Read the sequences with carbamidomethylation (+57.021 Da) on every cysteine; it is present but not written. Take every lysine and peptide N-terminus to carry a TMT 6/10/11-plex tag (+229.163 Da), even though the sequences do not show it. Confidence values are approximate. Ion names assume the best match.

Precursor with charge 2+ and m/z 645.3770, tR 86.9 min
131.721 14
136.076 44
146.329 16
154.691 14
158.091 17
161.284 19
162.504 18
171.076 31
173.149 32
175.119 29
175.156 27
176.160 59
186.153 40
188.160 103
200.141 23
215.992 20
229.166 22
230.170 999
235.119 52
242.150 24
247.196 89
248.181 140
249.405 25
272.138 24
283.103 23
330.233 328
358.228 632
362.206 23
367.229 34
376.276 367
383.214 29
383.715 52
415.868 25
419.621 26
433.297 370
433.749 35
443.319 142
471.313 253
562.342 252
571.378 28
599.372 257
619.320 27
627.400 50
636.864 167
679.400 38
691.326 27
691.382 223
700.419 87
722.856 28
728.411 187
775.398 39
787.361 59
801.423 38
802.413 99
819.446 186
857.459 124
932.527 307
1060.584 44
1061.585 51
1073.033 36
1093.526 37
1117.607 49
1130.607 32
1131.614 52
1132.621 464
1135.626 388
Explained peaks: intact tag 230.170, int(LQ) 242.150, a_1+ 330.233, b_1+ 358.228, y_1+ 376.276, y_2+ 433.297, a_2+ 443.319, b_2+ 471.313, y_3+ 562.342, a_3+ 571.378, b_3+ 599.372, prec-NH3++ 636.864, y_4+ 691.382, a_4+ 700.419, b_4+ 728.411, y_5-H2O+ 801.423, y_5-NH3+ 802.413, y_5+ 819.446, b_5+ 857.459, y_6+ 932.527
Assignment: QLQEEGK
Posterior probability: 0.99
Formula: C50[13C]8H98N12[15N]2O18
Share of listed intensity explained: 67%
Bonds covered: 6 of 6
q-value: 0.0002

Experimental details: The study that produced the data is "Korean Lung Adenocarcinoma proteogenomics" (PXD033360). This one is from Homo sapiens. The sample: material: lung tissue; clinical group: never-smoker lung adenocarcinoma without EGFR or ALK alteration; extract: tryptic peptides, high-pH reversed-phase fraction, global proteome; fraction: 3. Digest: trypsin. MS2 spectra: HCD, acquired on Q Exactive.